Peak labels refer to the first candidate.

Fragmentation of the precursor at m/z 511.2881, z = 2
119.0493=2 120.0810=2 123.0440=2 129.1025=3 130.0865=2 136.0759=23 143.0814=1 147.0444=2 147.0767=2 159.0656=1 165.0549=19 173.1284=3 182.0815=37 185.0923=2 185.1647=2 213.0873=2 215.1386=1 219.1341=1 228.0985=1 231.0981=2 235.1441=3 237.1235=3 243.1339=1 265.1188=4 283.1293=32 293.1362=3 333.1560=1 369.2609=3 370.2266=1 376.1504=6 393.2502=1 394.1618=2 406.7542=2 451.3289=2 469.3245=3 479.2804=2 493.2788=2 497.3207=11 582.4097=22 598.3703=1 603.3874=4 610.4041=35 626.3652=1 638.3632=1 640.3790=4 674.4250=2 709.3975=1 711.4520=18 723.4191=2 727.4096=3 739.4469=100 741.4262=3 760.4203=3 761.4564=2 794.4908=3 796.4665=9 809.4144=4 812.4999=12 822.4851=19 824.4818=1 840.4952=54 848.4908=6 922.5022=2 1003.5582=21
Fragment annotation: 182.0815 y1; 283.1293 y2; 809.4144 y7; 922.5022 y8; 369.2609 b3; 497.3207 b5; 610.4041 b6; 739.4469 b7; 370.2266 b7++; 840.4952 b8; 265.1188 y2-H2O; 394.1618 y3-H2O; 822.4851 b8-H2O; 185.1647 a2; 469.3245 a5; 582.4097 a6; 711.4520 a7; 812.4999 a8; 213.0873 int ET-H2O; 215.1386 int IE-CO; 231.0981 int ET; 243.1339 int IE; 136.0759 Y immonium
Peptide: VLRGAIETY
Est. probability: 99%
Lower-ranked matches: none close
Modifications: none
Formula: C46H76N12O14
Calculated monoisotopic mass: 1020.5604 Da
Mass error: +1.2 ppm
Matched intensity: 74%
Cleavages seen: 7 of 8
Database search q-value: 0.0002
From protein: Aspartyl/asparaginyl beta-hydroxylase (ASPH, Q12797)
Protein positions: 397-405
Organism: Homo sapiens
Observed mass: 1020.562 Da
Order not fixed by the main ion series: G4-A5

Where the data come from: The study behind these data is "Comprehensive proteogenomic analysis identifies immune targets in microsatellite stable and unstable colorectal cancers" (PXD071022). This one is from Homo sapiens. Sample details: material: primary tumor tissue (colon); clinical group: colorectal adenocarcinoma; extract: HLA class I peptides (W6/32 immunoprecipitation). No protease was used to prepare these peptides. Mass spectrometer used: Orbitrap Ascend.